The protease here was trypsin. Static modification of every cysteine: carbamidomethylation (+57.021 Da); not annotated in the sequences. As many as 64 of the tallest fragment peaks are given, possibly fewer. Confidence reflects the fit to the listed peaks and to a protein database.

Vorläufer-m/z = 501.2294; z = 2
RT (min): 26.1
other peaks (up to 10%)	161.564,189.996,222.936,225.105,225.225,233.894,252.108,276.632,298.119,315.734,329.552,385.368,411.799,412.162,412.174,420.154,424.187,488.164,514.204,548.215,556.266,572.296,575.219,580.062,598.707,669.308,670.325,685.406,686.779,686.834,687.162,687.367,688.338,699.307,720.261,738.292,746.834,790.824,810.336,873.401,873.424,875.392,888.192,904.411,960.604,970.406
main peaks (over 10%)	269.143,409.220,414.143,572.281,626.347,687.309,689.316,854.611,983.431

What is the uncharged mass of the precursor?
Neutral mass = 2 × (m/z − 1.00728) = 1000.444 Da.

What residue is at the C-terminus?
Arginine [R].

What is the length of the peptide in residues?
The peptide has 7 residues.

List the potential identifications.
1. QWDYYAR 0.99

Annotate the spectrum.
409.220 [y3]; 572.281 [y4]; 687.309 [y5]; 873.401 [y6]; 669.308 [y5-H2O]; 298.119 [b2-NH3]; 412.162 [b3-H2O]; 575.219 [b4-H2O]; 738.292 [b5-H2O]

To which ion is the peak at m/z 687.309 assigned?
That peak, m/z 687.309, is y5: the last 5 residues (DYYAR), charge 1+.

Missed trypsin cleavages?
Count: 0.

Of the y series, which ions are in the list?
y3, y4, y5 and y6.